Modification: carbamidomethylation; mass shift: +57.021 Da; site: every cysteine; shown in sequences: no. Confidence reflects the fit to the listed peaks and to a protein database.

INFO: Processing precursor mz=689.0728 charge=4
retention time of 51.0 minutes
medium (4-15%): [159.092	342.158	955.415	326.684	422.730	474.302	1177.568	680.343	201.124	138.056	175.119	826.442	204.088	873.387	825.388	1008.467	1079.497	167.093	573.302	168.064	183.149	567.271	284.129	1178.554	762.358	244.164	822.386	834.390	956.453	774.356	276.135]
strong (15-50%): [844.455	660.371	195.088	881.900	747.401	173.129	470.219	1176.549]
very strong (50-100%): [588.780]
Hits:
* GHFQPIGGSWVEHDTNM[Oxidation]PSGESLVR [99%]
PTMs: oxidation on M17 | Formula: C119H177N35O39S | Explained intensity: 57% | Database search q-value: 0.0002 | Protein: Alpha-mannosidase (AO090005001458, Q2UPY6) | Organism: Aspergillus oryzae | Stretches of unproven order: G1-H2, G7-D14, T15-N16, G20-E21, S22-V24
Peak labels:
159.092 Imm-W
167.093 a2
173.129 internal SL-CO
175.119 y1
195.088 b2
201.124 internal SL
276.135 internal FQ
342.158 b3
422.730 y8²⁺
470.219 b4
474.302 y4
567.271 b5
660.371 y6
680.343 b6
747.401 y7
774.356 b14²⁺
826.442 y8-H2O
844.455 y8
873.387 b16-NH3²⁺
881.900 b16²⁺
955.415 b17²⁺

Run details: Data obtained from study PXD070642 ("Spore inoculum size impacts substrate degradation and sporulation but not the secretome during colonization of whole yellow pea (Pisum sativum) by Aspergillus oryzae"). Species in the dataset: Lathyrus oleraceus and Aspergillus oryzae RIB40. Sample details: material: aqueous extract of colonized pea; time: 7 days; medium: whole yellow pea (solid-state fermentation). Cleaved with trypsin. MS used: Orbitrap Exploris 480.